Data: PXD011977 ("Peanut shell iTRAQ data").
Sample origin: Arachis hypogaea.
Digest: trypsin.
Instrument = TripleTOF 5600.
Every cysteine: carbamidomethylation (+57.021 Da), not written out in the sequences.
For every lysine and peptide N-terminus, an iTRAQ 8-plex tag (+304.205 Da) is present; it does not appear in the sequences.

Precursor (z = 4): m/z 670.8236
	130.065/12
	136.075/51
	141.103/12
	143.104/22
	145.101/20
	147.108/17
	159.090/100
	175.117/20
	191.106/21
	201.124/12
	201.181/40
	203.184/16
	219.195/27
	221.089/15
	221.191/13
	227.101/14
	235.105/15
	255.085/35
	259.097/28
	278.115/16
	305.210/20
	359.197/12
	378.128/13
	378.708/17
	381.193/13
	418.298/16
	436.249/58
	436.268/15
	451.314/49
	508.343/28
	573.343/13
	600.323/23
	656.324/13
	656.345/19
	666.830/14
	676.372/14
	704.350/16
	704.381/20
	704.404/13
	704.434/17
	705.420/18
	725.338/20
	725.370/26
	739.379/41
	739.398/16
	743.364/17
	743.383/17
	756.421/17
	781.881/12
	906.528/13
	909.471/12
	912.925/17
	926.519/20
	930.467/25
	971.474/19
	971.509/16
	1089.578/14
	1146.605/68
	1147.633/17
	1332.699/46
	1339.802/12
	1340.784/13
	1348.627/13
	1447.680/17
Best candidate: MYGSLDFDDWGYGIPSGRPSR
Confidence in the match: 99%
PTMs: only the fixed ones; Formula: C113[13C]7H174N31[15N]O36S; Monoisotopic mass: 2679.2694 Da; Error: -1.5 ppm; Matched intensity: 47%; Bond coverage: 14 of 20; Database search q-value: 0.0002; Precursor neutral mass: 2679.265 Da
Interpreted peaks: 136.075 immonium Y, 159.090 immonium W, 175.117 y1, 201.124 internal SL, 278.115 internal GYG, 305.210 cleaved tag, 359.197 y3, 378.128 internal DFD, 378.708 y7^2, 436.249 b1, 656.345 b3, 725.370 b4-H2O, 739.379 y7-NH3, 743.364 b4, 756.421 y7, 781.881 y14^2, 912.925 y16^2, 926.519 y9, 971.474 b6, 1089.578 y10, 1146.605 y11, 1332.699 y12, 1348.627 b9, 1447.680 y13